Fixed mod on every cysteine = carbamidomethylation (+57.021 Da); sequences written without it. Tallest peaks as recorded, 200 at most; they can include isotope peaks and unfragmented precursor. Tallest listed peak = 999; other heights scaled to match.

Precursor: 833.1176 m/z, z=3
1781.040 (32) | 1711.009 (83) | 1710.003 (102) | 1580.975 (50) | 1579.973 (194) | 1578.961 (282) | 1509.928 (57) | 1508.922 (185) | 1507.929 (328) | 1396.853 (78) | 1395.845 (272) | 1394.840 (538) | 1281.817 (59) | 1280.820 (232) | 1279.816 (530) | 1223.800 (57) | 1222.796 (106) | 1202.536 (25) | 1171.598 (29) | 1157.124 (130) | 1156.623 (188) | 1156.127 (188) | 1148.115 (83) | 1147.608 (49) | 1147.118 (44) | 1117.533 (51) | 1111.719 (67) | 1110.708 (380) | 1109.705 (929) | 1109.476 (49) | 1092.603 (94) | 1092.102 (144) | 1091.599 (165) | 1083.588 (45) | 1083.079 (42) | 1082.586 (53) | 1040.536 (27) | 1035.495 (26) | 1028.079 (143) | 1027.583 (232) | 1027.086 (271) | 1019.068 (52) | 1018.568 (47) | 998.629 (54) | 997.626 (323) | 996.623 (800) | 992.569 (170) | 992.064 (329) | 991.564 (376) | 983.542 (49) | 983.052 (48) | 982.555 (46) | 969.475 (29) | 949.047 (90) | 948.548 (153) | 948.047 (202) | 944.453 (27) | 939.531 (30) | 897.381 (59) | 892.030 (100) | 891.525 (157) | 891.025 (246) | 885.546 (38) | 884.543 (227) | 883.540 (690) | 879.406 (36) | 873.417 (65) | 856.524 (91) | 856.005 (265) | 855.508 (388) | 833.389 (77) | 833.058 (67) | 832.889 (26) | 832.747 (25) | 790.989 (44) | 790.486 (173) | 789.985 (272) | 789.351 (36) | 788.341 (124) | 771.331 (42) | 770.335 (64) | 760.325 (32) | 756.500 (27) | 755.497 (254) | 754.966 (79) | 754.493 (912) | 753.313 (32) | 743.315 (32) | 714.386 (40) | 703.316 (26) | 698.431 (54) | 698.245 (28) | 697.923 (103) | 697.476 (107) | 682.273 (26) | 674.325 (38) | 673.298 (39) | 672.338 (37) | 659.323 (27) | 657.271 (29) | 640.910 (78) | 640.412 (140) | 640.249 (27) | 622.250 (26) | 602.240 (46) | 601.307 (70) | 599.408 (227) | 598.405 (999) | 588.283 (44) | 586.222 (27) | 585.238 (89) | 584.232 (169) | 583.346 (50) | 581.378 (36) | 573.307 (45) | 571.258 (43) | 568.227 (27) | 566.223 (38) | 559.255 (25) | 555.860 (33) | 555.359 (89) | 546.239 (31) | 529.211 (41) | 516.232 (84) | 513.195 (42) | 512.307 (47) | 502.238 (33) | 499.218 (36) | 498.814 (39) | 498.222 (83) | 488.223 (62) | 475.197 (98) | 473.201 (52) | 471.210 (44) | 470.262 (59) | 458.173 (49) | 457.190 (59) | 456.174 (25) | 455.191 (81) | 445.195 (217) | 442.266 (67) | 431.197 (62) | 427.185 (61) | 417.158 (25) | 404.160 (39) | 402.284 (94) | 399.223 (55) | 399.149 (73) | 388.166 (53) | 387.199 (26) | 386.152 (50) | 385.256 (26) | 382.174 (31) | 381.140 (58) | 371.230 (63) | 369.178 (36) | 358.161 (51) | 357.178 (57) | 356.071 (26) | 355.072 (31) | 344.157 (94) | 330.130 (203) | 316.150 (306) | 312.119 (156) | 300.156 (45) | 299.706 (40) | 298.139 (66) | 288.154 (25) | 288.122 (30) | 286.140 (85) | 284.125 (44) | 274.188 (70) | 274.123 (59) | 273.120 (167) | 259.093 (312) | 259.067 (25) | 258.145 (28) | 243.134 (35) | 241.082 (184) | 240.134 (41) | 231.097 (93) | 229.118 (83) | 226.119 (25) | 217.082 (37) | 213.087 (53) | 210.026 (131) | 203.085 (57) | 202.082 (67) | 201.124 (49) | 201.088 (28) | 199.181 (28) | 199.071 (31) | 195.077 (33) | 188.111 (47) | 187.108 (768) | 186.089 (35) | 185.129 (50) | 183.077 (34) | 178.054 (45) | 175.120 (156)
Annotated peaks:
y1	175.120
EA-H2O internal	183.077
AL internal	185.129
NA internal	186.089
b2	187.108
b2 13C	188.111
EA internal	201.088
VE-CO internal	201.124
SN internal	202.082
AM internal	203.085
VE internal	229.118
EE-CO internal	231.097
EE-H2O internal	241.082
LE internal	243.134
EE internal	259.093
ASN internal	273.120
AMA internal	274.123
y2	274.188
LDG internal	286.140
EAS internal	288.122
a3	288.154
b3-H2O	298.139
y5++	299.706
ALD internal	300.156
EEA-H2O internal	312.119
b3	316.150
EEA internal	330.130
ASNA internal	344.157
ALDG internal	357.178
VEE internal	358.161
y3-NH3	385.256
NAMA internal	388.166
LDGI internal	399.223
y3	402.284
SNAM internal	404.160
b4-H2O	427.185
MALD internal	431.197
b4	445.195
b5-H2O	498.222
y9++	498.814
b5	516.232
y10++	555.359
y10++ 13C	555.860
y5-NH3	581.378
y5	598.405
y5 13C	599.408
y12++	640.412
y12++ 13C	640.910
y6	697.476
y13++	697.923
y13++ 13C	698.431
y7	754.493
y7 13C	755.497
y7 13C2	756.500
b8-H2O	770.335
b8	788.341
b8 13C	789.351
y15++	789.985
y15++ 13C	790.486
y15++ 13C2	790.989
y16++	855.508
y16++ 13C	856.005
y8	883.540
y8 13C	884.543
y8 13C2	885.546
y17++	891.025
y17++ 13C	891.525
y17++ 13C2	892.030
y18-NH3++	939.531
y18++	948.047
y18++ 13C	948.548
y18++ 13C2	949.047
y19-H2O++	982.555
y19-H2O++ 13C	983.052
y19++	991.564
y19++ 13C	992.064
y19++ 13C2	992.569
y9	996.623
y9 13C	997.626
y9 13C2	998.629
y20-NH3++	1018.568
y20-NH3++ 13C	1019.068
y20++	1027.086
y20++ 13C	1027.583
y20++ 13C2	1028.079
y21-H2O++	1082.586
y21-H2O++ 13C	1083.079
y21-H2O++ 13C2	1083.588
y21++	1091.599
y21++ 13C	1092.102
y21++ 13C2	1092.603
y10	1109.705
y10 13C	1110.708
y10 13C2	1111.719
y22-H2O++	1147.118
y22++	1156.127
y22++ 13C	1156.623
y22++ 13C2	1157.124
y11	1222.796
y11 13C	1223.800
y12	1279.816
y12 13C	1280.820
y12 13C2	1281.817
y13	1394.840
y13 13C	1395.845
y13 13C2	1396.853
y14	1507.929
y14 13C	1508.922
y14 13C2	1509.928
y15	1578.961
y15 13C	1579.973
y15 13C2	1580.975
y16	1710.003
y16 13C	1711.009
y17	1781.040
First choice: SVEEASNAMALDGIILEGVPVKVR, probability 99%
PTMs: none | Monoisotopic mass: 2496.3258 Da | Error: +2.1 ppm | Share of listed intensity explained: 83% | Backbone bonds with an ion: 21 of 23 | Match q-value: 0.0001 | Measured neutral mass: 2496.331 Da | Residues the ladder does not order: S1-V2, P20-V21

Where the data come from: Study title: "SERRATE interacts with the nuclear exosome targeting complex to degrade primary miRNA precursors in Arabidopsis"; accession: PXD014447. The material is from Arabidopsis thaliana. enzyme=trypsin. Recorded on Q Exactive.